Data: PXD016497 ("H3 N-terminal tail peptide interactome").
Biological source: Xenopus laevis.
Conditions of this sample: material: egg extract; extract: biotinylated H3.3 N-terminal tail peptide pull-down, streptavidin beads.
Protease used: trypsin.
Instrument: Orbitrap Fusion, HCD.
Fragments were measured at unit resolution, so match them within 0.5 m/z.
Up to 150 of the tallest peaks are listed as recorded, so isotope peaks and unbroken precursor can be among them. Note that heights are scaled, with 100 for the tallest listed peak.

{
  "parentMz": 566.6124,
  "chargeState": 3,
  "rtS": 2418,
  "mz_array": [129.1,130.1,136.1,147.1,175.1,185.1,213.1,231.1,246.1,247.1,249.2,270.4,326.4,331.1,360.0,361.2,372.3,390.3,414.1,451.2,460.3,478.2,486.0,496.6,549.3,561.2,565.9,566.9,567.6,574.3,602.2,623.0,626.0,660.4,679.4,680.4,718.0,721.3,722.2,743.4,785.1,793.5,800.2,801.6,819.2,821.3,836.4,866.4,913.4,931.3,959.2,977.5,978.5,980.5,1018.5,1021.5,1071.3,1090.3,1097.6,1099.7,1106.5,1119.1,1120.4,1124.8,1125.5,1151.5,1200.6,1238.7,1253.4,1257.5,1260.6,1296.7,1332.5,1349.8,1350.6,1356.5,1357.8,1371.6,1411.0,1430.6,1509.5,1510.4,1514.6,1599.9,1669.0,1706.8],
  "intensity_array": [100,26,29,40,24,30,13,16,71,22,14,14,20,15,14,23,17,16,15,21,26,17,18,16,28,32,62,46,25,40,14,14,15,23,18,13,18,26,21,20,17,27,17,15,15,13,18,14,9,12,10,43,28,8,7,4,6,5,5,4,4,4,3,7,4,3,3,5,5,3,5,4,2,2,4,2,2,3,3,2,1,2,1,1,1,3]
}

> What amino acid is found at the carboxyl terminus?
R, that is, arginine.

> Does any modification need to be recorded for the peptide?
No reportable modification.

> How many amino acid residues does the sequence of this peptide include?
15 amino acid residues.

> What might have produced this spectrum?
GVFREATTDFNVDAR
Est. probability: 99%
Alternatives: none in contention

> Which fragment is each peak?
129.1 → a2
246.1 → y2
977.5 → b9
574.3 → y5
978.5 → b9 iso1
721.3 → y6
460.3 → y4 or b4
175.1 → y1
361.2 → y3
660.4 → b6
718.0 → b13-H2O(2+)
836.4 → y7
372.3 → b7-H2O(2+)
231.1 → b4(2+) or y4(2+)
821.3 → y14(2+)
1106.5 → b10-H2O
1021.5 → y9-NH3

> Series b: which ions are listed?
b6 and b9.

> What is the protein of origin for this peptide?
Filamin-A isoform X1 (LOC108704467, A0A8J1LHR3), residues 1268 to 1282.

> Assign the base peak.
You are looking at a2 at m/z 129.1, which corresponds to the first 2 residues (GV), charge 1+, minus CO.